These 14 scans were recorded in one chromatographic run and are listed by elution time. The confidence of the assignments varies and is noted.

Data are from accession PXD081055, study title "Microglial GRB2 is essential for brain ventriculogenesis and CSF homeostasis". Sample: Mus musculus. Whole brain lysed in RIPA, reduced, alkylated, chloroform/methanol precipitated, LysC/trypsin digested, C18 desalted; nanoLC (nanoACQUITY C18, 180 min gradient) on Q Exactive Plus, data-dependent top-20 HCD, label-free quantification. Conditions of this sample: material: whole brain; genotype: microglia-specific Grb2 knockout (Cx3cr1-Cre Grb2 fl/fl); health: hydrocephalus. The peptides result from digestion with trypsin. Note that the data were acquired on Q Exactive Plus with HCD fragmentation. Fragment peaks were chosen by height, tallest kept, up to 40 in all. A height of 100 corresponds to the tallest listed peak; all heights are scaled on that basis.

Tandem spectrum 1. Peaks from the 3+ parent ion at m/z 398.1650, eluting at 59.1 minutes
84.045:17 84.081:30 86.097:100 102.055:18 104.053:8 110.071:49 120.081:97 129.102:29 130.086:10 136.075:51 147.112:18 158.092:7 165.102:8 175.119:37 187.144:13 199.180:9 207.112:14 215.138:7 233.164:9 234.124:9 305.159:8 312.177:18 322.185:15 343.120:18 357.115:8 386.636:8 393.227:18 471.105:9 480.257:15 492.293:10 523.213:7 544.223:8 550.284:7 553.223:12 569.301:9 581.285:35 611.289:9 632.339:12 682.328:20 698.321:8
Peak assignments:
- 175.119: y1
- 322.185: y2
- 393.227: y3
- 480.257: y4
- 305.159: y5++
- 553.223: y9++
- 471.105: b4
- 158.092: y1-NH3
- 544.223: y9-H2O++
- 84.045: immonium E-H2O
- 86.097: immonium L/I
- 102.055: immonium E
- 120.081: immonium F
Putative peptide: SSEEIESAFR with a calcium ion in place of two protons (+37.947 Da) (unlocalised), fairly high

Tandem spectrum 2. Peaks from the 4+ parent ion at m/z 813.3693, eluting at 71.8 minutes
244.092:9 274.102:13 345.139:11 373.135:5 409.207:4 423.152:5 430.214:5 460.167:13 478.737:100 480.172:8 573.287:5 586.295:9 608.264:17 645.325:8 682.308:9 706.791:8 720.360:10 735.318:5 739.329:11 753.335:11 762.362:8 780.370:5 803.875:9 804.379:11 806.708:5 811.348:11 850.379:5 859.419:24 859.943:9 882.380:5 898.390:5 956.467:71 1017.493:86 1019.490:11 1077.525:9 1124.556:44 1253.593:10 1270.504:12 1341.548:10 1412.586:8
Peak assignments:
- 762.362: y7
- 859.419: y8
- 430.214: y8++
- 956.467: y9
- 478.737: y9++
- 1124.556: y11
- 1253.593: y12
- 244.092: b3
- 373.135: b4
- 460.167: b5
- 753.335: b8
- 1270.504: b13
- 1341.548: b14
- 1412.586: b15
- 345.139: a4
- 274.102: GES internal
- 409.207: PPVN[Deamidated] internal
Putative peptide: GEGESPPVN[Deamidated]GTDEAAGATGDAIEPAPPSQEAEAK, medium

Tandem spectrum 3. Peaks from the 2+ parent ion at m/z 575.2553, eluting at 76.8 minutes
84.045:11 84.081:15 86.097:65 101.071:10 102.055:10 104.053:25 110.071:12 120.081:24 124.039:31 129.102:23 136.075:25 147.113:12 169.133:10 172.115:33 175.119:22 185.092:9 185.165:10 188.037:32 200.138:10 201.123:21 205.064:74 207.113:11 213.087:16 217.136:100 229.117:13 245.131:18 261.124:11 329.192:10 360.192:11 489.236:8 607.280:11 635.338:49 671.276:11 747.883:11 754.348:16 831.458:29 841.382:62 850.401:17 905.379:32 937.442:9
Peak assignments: no assignments
Putative peptide: no peptide assigned

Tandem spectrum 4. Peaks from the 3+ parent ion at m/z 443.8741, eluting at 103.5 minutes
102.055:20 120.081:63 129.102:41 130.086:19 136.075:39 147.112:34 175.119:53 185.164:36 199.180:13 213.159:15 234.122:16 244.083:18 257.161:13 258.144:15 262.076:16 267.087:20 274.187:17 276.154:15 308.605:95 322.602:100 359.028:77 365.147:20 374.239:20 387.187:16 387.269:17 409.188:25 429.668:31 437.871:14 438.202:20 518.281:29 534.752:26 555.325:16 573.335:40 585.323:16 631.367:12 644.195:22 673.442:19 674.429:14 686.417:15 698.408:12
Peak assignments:
- 175.119: y1
- 274.187: y2
- 387.269: y3
- 573.335: y5
- 686.417: y6
- 534.752: y10++
- 644.195: b6
- 257.161: y2-NH3
- 555.325: y5-H2O
- 234.122: a2
- 437.871: precursor-H2O+++
- 438.202: precursor-NH3+++
- 102.055: immonium E
- 120.081: immonium F
Putative peptide: NFSGAELEGLVR plus a calcium ion in place of two protons (+37.947 Da), site not determined, fairly high

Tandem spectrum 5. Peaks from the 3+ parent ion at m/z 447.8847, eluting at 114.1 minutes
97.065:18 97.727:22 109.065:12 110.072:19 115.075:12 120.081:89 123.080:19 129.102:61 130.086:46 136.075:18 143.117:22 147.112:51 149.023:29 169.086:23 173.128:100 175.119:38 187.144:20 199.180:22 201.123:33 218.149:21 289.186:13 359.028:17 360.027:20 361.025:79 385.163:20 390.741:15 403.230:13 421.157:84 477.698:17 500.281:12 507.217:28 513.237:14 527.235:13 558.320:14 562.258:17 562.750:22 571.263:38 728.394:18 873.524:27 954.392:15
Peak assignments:
- 147.112: y1
- 218.149: y2
- 289.186: y3
- 571.263: y11++
- 201.123: b2
- 954.392: b9
- 129.102: y1-H2O
- 130.086: y1-NH3
- 562.258: y11-H2O++
- 562.750: y11-NH3++
- 173.128: a2
Putative peptide: SLGMAVEDLVAAK, carrying a calcium ion in place of two protons (+37.947 Da) at an undetermined site, low

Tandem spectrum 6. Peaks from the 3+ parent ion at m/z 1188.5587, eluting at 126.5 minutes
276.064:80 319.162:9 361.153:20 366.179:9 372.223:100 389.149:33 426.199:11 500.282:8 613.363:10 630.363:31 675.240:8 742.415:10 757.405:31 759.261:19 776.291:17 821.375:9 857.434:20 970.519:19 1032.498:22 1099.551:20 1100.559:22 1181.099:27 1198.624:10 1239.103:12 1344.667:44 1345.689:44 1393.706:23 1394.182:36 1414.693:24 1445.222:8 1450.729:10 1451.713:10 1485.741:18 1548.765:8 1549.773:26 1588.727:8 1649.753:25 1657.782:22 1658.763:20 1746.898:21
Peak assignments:
- 372.223: y3
- 500.282: y4
- 613.363: y5
- 742.415: y6
- 857.434: y7
- 970.519: y8
- 1099.551: y9
- 1198.624: y10
- 1414.693: y12
- 1485.741: y13
- 1657.782: y15
- 1181.099: y22++
- 1394.182: y26++
- 276.064: b2
- 389.149: b3
- 675.240: b6
- 776.291: b7
- 759.261: b7-NH3
- 361.153: a3
- 1100.559: y9 M+1
Putative peptide: C[Carbamidomethyl]DINGDTPN[Deamidated]VDPLTHAALGDASEVEIDELQPQK via the M+1 peak, low; else C[Carbamidomethyl]DINGDTPNVDPLTHAALGDASEVEIDELQPQK via the M+2 peak, very low

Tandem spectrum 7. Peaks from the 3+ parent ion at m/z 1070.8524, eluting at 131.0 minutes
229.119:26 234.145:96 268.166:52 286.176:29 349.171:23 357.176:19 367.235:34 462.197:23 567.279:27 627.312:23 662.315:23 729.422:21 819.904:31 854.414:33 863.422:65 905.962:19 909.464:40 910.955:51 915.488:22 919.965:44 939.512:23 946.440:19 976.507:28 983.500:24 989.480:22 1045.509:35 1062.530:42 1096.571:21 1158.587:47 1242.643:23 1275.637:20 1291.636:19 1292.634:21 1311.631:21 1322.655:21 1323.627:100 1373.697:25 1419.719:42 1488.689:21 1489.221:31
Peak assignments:
- 234.145: y2
- 349.171: y3
- 567.279: y5
- 909.464: y8
- 1242.643: y11
- 1322.655: b23++
- 1489.221: b26++
- 462.197: QFAD internal
Putative peptide: IQNTQC[Carbamidomethyl]LLNVEHLSASC[Carbamidomethyl]PHVTLQFADSK, low

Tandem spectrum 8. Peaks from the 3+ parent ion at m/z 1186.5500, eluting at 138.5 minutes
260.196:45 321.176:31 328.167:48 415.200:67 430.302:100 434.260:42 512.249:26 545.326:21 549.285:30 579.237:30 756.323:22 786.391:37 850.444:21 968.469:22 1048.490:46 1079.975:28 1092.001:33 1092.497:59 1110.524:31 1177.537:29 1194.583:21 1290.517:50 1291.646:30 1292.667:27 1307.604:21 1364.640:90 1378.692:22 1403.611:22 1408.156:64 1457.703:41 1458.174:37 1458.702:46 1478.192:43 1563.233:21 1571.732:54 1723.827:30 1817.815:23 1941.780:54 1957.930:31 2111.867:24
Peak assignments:
- 321.176: y3
- 434.260: y4
- 549.285: y5
- 850.444: y8
- 1378.692: y13
- 1723.827: y16
- 1957.930: y18
- 1364.640: y25++
- 1408.156: y26++
- 1457.703: y27++
- 1571.732: y29++
- 415.200: b3
- 512.249: b4
- 1307.604: y24-NH3++
- 1563.233: y29-NH3++
- 328.167: PMV internal
Putative peptide: DLWPMVSPEDTQSLSFSEESPSKETSLDISSK via the M+1 peak, fairly high
PTMs: none
Intensity explained: 42%
Bond coverage: 12 of 31

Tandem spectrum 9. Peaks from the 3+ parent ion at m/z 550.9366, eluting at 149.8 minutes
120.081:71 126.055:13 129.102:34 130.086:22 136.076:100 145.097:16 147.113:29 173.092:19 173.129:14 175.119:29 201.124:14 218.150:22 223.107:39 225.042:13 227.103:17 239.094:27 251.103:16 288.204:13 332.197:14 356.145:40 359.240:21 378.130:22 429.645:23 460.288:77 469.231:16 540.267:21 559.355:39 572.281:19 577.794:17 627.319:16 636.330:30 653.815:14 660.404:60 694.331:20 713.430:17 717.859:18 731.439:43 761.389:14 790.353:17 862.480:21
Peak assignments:
- 147.113: y1
- 218.150: y2
- 636.330: y11++
- 717.859: y12++
- 129.102: y1-H2O
- 130.086: y1-NH3
- 201.124: y2-NH3
- 577.794: y10-H2O++
- 627.319: y11-H2O++
- 332.197: IFA internal
- 120.081: immonium F
- 136.076: immonium Y
Putative peptide: ESYVETELIFALAK with a calcium ion in place of two protons (+37.947 Da) (unlocalised), low

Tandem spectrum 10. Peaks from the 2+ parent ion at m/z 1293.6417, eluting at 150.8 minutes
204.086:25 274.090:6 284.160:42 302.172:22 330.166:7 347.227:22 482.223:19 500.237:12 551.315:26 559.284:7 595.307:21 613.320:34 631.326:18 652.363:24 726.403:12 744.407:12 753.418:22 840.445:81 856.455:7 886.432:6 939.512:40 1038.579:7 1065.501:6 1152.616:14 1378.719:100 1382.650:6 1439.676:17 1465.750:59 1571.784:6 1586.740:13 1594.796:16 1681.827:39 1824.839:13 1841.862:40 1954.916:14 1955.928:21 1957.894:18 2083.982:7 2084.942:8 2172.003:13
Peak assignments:
- 347.227: y3
- 551.315: y5
- 652.363: y6
- 753.418: y7
- 840.445: y8
- 939.512: y9
- 1038.579: y10
- 1152.616: y11
- 1378.719: y13
- 1465.750: y14
- 1594.796: y15
- 1681.827: y16
- 1841.862: y17
- 1954.916: y18
- 2083.982: y19
- 302.172: b3
- 631.326: b6
- 744.407: b7
- 1824.839: y17-NH3
- 284.160: b3-H2O
- 613.320: b6-H2O
- 726.403: b7-H2O
- 886.432: b8-H2O
- 330.166: LSE internal
- 1955.928: y18 M+1
Putative peptide: TSLLSELC[Carbamidomethyl]SESPENVVSTTGFSIK via the M+1 peak, high
PTMs: carbamidomethylation on C8
Intensity explained: 79%
Bond coverage: 16 of 23

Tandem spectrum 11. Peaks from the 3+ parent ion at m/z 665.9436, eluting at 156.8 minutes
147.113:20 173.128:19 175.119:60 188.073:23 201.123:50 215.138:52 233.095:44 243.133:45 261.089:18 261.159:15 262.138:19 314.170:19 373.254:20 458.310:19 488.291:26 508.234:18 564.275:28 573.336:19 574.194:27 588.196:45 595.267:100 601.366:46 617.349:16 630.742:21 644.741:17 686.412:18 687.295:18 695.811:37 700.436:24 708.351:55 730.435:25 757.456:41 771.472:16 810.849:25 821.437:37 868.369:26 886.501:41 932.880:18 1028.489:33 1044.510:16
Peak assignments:
- 175.119: y1
- 508.234: y4
- 595.267: y5
- 708.351: y6
- 821.437: y7
- 695.811: y12++
- 810.849: y14++
- 868.369: y15++
- 932.880: y16++
- 261.089: b2
- 687.295: y12-NH3++
- 588.196: b5-H2O
- 233.095: a2
- 173.128: LS-CO internal
- 201.123: LS internal
Putative peptide: MEDTEPFSAELLSAMMR with a calcium ion in place of two protons (+37.947 Da); the site is not settled, fairly high

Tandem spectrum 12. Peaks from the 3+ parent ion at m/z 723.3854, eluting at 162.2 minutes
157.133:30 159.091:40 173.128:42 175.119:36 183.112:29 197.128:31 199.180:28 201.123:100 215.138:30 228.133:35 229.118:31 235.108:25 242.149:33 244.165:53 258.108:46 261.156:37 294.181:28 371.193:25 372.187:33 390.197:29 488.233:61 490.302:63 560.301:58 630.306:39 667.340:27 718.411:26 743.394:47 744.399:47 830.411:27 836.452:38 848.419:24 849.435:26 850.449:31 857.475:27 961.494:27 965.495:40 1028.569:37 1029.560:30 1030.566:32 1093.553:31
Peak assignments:
- 261.156: y2
- 390.197: y3
- 560.301: y5
- 836.452: y7
- 965.495: y8
- 1093.553: y9
- 228.133: b2
- 848.419: b8
- 961.494: b9
- 372.187: y3-H2O
- 667.340: b7-H2O
- 830.411: b8-H2O
- 371.193: LQE internal
Putative peptide: QVVDGVSYLLQEIYGIENK via the M+1 peak, high
PTMs: none
Intensity explained: 29%
Bond coverage: 9 of 18

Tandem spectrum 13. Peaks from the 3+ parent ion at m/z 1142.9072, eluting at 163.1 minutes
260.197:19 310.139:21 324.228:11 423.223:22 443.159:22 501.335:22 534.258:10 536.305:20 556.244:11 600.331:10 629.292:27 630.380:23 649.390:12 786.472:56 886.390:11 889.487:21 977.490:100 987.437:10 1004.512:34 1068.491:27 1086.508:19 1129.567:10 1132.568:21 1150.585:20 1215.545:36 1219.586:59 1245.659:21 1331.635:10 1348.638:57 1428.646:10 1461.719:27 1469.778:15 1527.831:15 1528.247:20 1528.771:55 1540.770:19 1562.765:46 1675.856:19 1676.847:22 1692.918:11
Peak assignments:
- 260.197: y2
- 501.335: y4
- 630.380: y5
- 889.487: y7
- 1004.512: y8
- 1132.568: y9
- 1219.586: y10
- 1348.638: y11
- 1461.719: y12
- 1562.765: y13
- 1675.856: y14
- 629.292: b6
- 886.390: b8
- 987.437: b9
- 1086.508: b10
- 1215.545: b11
- 1331.635: y11-NH3
- 1068.491: b10-H2O
- 310.139: PDP internal
- 324.228: PLL internal
- 423.223: PDPL internal
- 536.305: PDPLL internal
- 649.390: PDPLLI internal
- 1676.847: y14 M+1
Putative peptide: DQGSQLQETVEPDPLLITLESQDC[Carbamidomethyl]VEQLLK via the M+1 peak, high
PTMs: carbamidomethylation on C24
Intensity explained: 60%
Bond coverage: 16 of 29

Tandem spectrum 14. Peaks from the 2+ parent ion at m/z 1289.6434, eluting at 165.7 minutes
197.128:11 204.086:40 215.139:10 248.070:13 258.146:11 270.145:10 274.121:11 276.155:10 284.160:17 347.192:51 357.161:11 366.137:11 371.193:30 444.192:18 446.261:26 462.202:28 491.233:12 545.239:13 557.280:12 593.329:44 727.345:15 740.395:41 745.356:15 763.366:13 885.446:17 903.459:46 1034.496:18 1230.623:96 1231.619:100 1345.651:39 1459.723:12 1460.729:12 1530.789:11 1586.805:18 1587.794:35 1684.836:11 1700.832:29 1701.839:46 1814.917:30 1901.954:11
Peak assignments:
- 276.155: y2
- 347.192: y3
- 446.261: y4
- 593.329: y5
- 740.395: y6
- 903.459: y7
- 1034.496: y8
- 1230.623: y10
- 1345.651: y11
- 1586.805: y14
- 1814.917: y16
- 215.139: b2
- 462.202: b4
- 763.366: b7
- 258.146: y2-H2O
- 885.446: y7-H2O
- 197.128: b2-H2O
- 284.160: b3-H2O
- 444.192: b4-H2O
- 557.280: b5-H2O
- 745.356: b7-H2O
- 248.070: SC[Carbamidomethyl] internal
- 274.121: C[Carbamidomethyl]L internal
- 491.233: PVMY internal
- 1231.619: y10 M+1
Putative peptide: ITSC[Carbamidomethyl]LTSLN[Deamidated]GALDPVMYFFVAEK via the M+1 peak, medium; else ITSC[Carbamidomethyl]LTSLNGALDPVMYFFVAEK via the M+2 peak, very low